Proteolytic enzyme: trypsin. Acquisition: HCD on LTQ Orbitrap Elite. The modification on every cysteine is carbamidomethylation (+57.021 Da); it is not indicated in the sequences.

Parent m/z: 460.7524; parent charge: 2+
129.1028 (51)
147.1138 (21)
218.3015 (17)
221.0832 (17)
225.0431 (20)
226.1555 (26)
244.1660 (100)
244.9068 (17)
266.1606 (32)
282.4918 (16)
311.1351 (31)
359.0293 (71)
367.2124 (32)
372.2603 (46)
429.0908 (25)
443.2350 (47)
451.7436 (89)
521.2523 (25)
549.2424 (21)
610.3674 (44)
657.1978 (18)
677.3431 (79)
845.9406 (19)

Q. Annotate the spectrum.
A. y1 = 147.1138 | y2 = 244.1660 | y3 = 372.2603 | y5 = 610.3674 | b3 = 311.1351 | b5 = 549.2424 | b6 = 677.3431 | y1-H2O = 129.1028 | y2-H2O = 226.1555 | p-H2O²⁺ = 451.7436 | internal HK = 266.1606 | internal THK = 367.2124

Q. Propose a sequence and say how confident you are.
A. (-17.03)-QAQTHKPK (98%)